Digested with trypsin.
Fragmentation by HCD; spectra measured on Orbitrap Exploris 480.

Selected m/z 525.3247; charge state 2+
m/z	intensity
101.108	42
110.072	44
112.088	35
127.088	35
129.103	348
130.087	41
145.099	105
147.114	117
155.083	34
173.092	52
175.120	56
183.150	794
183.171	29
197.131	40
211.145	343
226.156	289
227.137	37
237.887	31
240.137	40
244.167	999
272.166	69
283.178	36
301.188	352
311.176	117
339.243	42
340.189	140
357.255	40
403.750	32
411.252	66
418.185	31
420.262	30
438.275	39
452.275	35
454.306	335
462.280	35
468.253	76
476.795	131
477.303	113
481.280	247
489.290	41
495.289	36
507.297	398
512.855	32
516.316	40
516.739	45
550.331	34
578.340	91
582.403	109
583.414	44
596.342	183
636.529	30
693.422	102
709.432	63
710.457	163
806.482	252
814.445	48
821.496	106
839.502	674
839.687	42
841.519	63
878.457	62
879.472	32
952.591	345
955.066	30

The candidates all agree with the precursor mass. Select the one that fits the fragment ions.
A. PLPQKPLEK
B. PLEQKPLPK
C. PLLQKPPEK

The answer is B, PLEQKPLPK.

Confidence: 0.99
Fragment matches: 101.108 K immonium; 129.103 y1-H2O; 130.087 y1-NH3; 147.114 y1; 183.150 a2; 211.145 b2; 226.156 y2-H2O; 227.137 y2-NH3; 244.167 y2; 339.243 y3-H2O; 340.189 b3; 357.255 y3; 403.750 b7²⁺; 411.252 y7-H2O²⁺; 420.262 y7²⁺; 452.275 b8²⁺; 454.306 y4; 468.253 b4; 476.795 y8²⁺; 516.316 parent-H2O²⁺; 578.340 b5-H2O; 582.403 y5; 596.342 b5; 693.422 y6-NH3; 710.457 y6; 806.482 b7; 821.496 y7-H2O; 839.502 y7; 952.591 y8